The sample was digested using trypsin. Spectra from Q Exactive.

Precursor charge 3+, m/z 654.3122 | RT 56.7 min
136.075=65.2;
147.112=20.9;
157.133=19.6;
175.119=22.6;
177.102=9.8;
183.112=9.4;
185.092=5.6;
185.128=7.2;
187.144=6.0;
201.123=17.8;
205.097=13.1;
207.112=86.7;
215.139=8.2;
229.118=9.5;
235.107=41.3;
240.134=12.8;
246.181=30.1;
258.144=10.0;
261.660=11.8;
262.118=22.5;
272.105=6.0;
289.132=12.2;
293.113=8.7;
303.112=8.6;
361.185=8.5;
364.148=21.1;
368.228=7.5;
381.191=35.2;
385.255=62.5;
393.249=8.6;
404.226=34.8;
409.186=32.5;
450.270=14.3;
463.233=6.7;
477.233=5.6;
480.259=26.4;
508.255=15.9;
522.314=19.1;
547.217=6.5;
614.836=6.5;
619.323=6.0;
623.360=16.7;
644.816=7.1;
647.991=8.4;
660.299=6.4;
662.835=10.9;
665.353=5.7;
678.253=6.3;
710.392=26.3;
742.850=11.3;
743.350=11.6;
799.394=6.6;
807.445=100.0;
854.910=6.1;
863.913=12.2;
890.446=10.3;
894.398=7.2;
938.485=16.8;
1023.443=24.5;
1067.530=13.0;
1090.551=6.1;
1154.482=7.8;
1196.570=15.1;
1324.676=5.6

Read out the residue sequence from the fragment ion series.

A precursor at m/z 654.3122 with charge 3+ means a neutral mass of 1959.915 Da.

y series (read from the C-terminus; start 19.018, water plus a proton):
y1 175.119: +156.101 = R
y3 385.255: +210.136 = a gap, perhaps L/I + P
y4 522.314: +137.059 = H
y5 623.360: +101.046 = T
y6 710.392: +87.032 = S
y7 807.445: +97.053 = P
y8 938.485: +131.040 = M
y9 1067.530: +129.045 = E
y10 1196.570: +129.040 = E
y11 1324.676: +128.106 = K
MH+ minus the last y ion: 636.25 = a gap that this step does not resolve

Stepping through the b ions from the N-terminus, beginning from a proton (1.007):
b2 235.107: +234.100 = a gap, perhaps A + Y, or F + S, or H + P
b3 364.148: +129.041 = E
b4 477.233: +113.085 = L/I
b 894.398: +417.165 = a gap that this step does not resolve
b 1023.443: +129.045 = E
b 1154.482: +131.039 = M

Given the precursor mass, the b ion at 477.233 and the y ion at 1324.676 break bonds that are 160.02 apart: C(+57.02)

Together the steps give [gap 234.100]ELC(+57.02)KEEMPSTH[gap 210.136]R, with each open stretch written as its mass. I and L are not distinguished.

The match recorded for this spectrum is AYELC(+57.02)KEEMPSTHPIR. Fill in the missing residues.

The gap of 234.100 is AY, calculated 234.100.
The gap of 210.136 is PI, calculated 210.137.
The whole peptide comes to 1959.918 Da, against 1959.915 measured.

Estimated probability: 99%
Matched peaks: 136.075 (immonium Y), 175.119 (y1+), 185.092 (int(PS)), 207.112 (a2+), 235.107 (b2+), 240.134 (int(KE-H2O)), 258.144 (int(KE)), 261.660 (y4++), 289.132 (int(C(+57.02)K)), 293.113 (int(YE)), 364.148 (b3+), 368.228 (y3-NH3+), 385.255 (y3+), 404.226 (y7++), 477.233 (b4+), 522.314 (y4+), 547.217 (int(C(+57.02)KEE)), 623.360 (y5+), 662.835 (y11++), 710.392 (y6+), 742.850 (y12++), 743.350 (y12++ iso1), 799.394 (y13++), 807.445 (y7+), 854.910 (y14-H2O++), 863.913 (y14++), 894.398 (b7+), 938.485 (y8+), 1023.443 (b8+), 1067.530 (y9+), 1154.482 (b9+), 1196.570 (y10+), 1324.676 (y11+)